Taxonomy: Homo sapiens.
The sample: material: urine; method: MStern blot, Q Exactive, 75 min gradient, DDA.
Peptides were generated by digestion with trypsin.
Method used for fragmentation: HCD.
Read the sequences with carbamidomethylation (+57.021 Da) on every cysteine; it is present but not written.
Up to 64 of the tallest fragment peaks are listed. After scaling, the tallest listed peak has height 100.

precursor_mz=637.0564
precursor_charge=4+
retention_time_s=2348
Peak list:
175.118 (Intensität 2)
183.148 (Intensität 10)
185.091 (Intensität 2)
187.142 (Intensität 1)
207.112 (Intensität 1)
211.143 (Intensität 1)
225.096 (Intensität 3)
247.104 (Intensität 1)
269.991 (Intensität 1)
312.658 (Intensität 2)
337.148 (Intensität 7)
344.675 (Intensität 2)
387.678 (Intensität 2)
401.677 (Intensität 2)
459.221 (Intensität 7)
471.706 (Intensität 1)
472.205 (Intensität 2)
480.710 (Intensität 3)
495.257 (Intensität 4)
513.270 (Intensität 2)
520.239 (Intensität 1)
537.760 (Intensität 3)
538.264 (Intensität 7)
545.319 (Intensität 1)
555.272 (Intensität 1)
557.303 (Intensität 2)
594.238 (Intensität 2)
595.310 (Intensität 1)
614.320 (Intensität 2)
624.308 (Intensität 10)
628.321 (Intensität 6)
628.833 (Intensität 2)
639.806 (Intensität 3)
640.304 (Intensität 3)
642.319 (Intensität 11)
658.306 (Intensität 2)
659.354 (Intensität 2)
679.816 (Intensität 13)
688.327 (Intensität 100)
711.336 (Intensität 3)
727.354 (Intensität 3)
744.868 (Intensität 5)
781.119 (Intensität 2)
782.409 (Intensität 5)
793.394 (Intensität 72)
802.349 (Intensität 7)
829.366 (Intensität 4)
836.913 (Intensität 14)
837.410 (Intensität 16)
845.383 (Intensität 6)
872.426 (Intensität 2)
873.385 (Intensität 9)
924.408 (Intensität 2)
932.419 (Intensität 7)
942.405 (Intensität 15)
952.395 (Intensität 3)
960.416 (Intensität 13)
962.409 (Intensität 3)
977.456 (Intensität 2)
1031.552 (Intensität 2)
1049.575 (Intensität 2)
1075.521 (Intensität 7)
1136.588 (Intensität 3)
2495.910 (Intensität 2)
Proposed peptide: ELRGGECASPLPGLRTQEVCCR (confidence 99%)
Modifications: only the fixed ones
Bonds covered: 11 of 21
Protein: Latent-transforming growth factor beta-binding protein 4 (LTBP4, Q8N2S1)
Protein positions: 292-313
Organism: Homo sapiens
Observed mass: 2544.196 Da
Order not fixed by the main ion series: E1-G5, G13-R15, T16-E18, V19-C21
Explained peaks: 688.327 y11²⁺, 793.394 y13²⁺, 837.410 y14²⁺ isotope, 942.405 b9-H2O, 836.913 y14²⁺, 960.416 b9, 679.816 y11-NH3²⁺, 642.319 b6, 624.308 b6-H2O, 183.148 internal-PL-CO, 873.385 b8, 932.419 a9, 459.221 y11³⁺, 802.349 b7, 744.868 y12²⁺, 495.257 b5-H2O, 480.710 b9²⁺, 640.304 y10²⁺ isotope, 639.806 y10²⁺, 952.395 y7, 185.091 internal-SP, 872.426 y15²⁺, 614.320 a6, 594.238 y4, 312.658 b6-H2O²⁺, 513.270 b5, 175.118 y1, 472.205 b9-NH3²⁺, 401.677 b7²⁺, 520.239 b10-H2O²⁺, 471.706 b9-H2O²⁺, 211.143 internal-PL